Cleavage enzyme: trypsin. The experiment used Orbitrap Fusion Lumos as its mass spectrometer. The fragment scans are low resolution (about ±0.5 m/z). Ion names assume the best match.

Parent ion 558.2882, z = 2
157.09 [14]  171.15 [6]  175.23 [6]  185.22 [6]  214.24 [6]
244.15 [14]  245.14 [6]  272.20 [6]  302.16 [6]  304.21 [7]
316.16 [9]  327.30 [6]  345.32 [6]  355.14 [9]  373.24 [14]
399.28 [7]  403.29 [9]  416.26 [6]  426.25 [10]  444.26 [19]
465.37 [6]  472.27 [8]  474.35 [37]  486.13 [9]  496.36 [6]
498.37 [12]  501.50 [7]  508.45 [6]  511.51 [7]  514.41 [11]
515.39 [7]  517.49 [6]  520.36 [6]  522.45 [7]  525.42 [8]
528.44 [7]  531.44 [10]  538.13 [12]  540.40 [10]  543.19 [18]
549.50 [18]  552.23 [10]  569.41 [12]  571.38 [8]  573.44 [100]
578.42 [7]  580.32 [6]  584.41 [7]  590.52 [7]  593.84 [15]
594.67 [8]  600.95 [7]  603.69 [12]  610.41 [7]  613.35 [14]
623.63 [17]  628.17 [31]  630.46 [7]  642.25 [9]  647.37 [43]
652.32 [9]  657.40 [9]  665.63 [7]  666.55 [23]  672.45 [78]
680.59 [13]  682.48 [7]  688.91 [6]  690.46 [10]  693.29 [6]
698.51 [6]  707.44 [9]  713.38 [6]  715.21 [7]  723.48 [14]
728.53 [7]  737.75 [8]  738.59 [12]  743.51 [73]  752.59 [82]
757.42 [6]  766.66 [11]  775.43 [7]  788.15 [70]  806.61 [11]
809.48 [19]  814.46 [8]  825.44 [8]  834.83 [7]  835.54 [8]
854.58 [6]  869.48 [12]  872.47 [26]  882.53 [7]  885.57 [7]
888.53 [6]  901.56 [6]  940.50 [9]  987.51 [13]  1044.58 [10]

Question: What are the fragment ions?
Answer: {"157.09": "y1-H2O", "175.23": "y1", "244.15": "b3", "304.21": "y2", "355.14": "b4-H2O", "373.24": "b4", "403.29": "y3", "416.26": "a5", "426.25": "b5-H2O", "444.26": "b5", "474.35": "y4", "543.19": "b6", "549.50": "precursor-H2O 2+", "573.44": "y5", "642.25": "b7", "672.45": "y6", "713.38": "b8", "743.51": "y7", "854.58": "y8-H2O", "872.47": "y8", "987.51": "y9", "1044.58": "y10"}

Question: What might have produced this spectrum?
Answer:
- AGDEAVVAVER, firm

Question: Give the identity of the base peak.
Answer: m/z 573.44 is due to y5, that is, the last 5 residues (VAVER), charge 1+.

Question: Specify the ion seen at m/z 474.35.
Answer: What appears at m/z 474.35 is y4, namely the last 4 residues (AVER), charge 1+.

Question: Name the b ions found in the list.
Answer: b3, b4, b5, b6, b7 and b8.